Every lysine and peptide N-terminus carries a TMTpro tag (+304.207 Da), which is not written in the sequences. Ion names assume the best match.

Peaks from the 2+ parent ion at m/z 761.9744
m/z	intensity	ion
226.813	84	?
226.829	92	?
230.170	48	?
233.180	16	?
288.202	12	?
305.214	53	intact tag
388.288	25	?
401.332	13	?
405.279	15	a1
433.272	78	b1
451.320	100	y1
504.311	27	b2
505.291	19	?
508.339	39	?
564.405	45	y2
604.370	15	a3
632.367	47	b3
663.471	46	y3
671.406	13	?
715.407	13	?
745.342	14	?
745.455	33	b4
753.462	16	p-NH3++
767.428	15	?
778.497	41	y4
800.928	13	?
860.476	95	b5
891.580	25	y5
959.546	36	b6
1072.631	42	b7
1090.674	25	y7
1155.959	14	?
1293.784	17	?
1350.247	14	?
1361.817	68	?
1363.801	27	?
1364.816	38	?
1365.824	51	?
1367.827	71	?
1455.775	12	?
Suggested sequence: QAQLDVLK
Match probability: 0.99
Modified residues: only the fixed ones; Formula: C56[13C]14H121N13[15N]4O19; Calculated mass: 1521.9376 Da; Mass error: -2.2 ppm; Matched intensity: 50%; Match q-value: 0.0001; From protein: FusA/NodT family protein (Bd0707, Q6MPY1); Species: Bdellovibrio bacteriovorus; Neutral mass: 1521.934 Da; Order not fixed by the main ion series: none

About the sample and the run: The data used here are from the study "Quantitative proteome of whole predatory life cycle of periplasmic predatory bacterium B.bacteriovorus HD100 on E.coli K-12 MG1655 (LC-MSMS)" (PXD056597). Species: Bdellovibrio bacteriovorus HD100. Sample details: strain: HD100 and K-12 MG1655; material: cell pellet; genotype: wild type; medium: Ca/HEPES buffer. Proteins were proteolysed with trypsin. Tandem mass spectra were obtained on Orbitrap Fusion Lumos.